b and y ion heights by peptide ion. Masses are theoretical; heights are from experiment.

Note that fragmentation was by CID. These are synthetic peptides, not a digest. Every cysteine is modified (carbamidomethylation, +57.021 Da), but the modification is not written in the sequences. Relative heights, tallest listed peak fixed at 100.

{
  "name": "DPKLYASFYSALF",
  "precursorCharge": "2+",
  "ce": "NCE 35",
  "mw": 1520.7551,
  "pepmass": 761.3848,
  "mz": [279.170, 341.182, 437.239, 454.266, 543.269, 586.785, 600.303, 617.329, 622.303, 655.345, 678.845, 688.366, 703.871, 747.371, 775.398, 834.403, 905.440, 922.467, 1068.504, 1085.530, 1172.562, 1181.588, 1243.599, 1356.683],
  "intensity": [4, 1, 2, 2, 2, 2, 8, 9, 10, 2, 100, 11, 3, 2, 10, 4, 4, 7, 2, 7, 2, 1, 16, 2],
  "ann": ["y2", "b3", "y4", "b4", "b9++", "b10++", "y5", "b5", "b11++", "y11++", "b12++", "b6", "y12++", "y6", "b7", "y7", "y8", "b8", "y9", "b9", "b10", "y10", "b11", "b12"]
}

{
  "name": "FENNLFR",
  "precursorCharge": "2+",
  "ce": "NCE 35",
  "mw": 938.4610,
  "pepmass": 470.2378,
  "mz": [175.119, 277.118, 322.187, 391.161, 396.704, 435.271, 505.204, 549.314, 618.288, 663.357, 765.357, 792.400],
  "intensity": [7, 41, 27, 7, 3, 11, 2, 12, 7, 100, 2, 9],
  "ann": ["y1", "b2", "y2", "b3", "y6++", "y3", "b4", "y4", "b5", "y5", "b6", "y6"]
}

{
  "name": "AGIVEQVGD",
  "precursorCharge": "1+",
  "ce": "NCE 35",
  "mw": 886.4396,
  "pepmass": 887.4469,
  "mz": [341.218, 418.193, 470.261, 547.236, 598.320, 646.304, 697.388, 754.409, 759.388, 816.410],
  "intensity": [3, 3, 4, 4, 24, 5, 72, 100, 4, 6],
  "ann": ["b4", "y4", "b5", "y5", "b6", "y6", "b7", "b8", "y7", "y8"]
}

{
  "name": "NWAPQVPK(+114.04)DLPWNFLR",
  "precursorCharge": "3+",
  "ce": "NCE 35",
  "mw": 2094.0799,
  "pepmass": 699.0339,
  "mz": [301.130, 372.167, 416.727, 473.269, 549.314, 575.786, 597.278, 632.328, 651.851, 680.854, 735.394, 749.912, 832.446, 862.468, 897.986, 945.531, 1060.557, 1263.648, 1399.748],
  "intensity": [15, 18, 7, 3, 2, 5, 1, 4, 1, 6, 2, 2, 16, 73, 100, 3, 2, 2, 1],
  "ann": ["b2", "b3", "y6++", "y7++", "y4", "b9++", "b5", "b10++", "y9++", "b11++", "y5", "y11++", "y6", "y13++", "y14++", "y7", "y8", "b10", "y10"]
}